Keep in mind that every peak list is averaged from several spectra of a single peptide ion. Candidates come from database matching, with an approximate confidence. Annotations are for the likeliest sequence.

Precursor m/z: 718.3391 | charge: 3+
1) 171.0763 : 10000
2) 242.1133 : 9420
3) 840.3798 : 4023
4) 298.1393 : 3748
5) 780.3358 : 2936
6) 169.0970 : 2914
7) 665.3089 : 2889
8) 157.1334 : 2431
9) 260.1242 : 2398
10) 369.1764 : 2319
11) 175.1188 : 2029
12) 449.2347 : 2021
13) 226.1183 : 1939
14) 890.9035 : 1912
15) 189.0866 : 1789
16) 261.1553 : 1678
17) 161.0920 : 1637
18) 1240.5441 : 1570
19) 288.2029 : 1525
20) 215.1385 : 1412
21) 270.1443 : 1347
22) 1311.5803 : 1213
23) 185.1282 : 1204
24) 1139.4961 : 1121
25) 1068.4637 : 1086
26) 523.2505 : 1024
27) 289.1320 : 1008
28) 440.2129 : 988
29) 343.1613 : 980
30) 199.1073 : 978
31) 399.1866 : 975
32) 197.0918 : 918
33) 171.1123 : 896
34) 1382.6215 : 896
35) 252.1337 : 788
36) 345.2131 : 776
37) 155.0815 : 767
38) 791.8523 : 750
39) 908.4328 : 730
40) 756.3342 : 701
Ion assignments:
m/z 261.1553: y2
m/z 449.2347: y4
m/z 665.3089: y6
m/z 780.3358: y7
m/z 908.4328: y8
m/z 1068.4637: y9
m/z 1139.4961: y10
m/z 1240.5441: y11
m/z 1311.5803: y12
m/z 1382.6215: y13
m/z 756.3342: y14^2
m/z 791.8523: y15^2
m/z 840.3798: y16^2
m/z 890.9035: y17^2
m/z 189.0866: b2
m/z 260.1242: b3
m/z 171.0763: b2-18
m/z 242.1133: b3-18
m/z 161.0920: a2
m/z 157.1334: AI-28 internal
m/z 169.0970: PA internal
m/z 171.1123: TP-28 internal
m/z 185.1282: AI internal
m/z 199.1073: TP internal
m/z 215.1385: IT internal
m/z 252.1337: TPA-18 internal
m/z 270.1443: TPA internal
m/z 289.1320: C[Carbamidomethyl]K internal
m/z 298.1393: PAE internal
m/z 343.1613: AEAA internal
m/z 369.1764: PAEA internal
m/z 399.1866: TPAE internal
m/z 440.2129: PAEAA internal
Leading candidate: STAITPAEAATAC[Carbamidomethyl]KN[Deamidated]TDSTNK
Match probability: 0.99
Share of listed intensity explained: 89%

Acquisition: The analysed material came from Escherichia coli. Fragmented by HCD.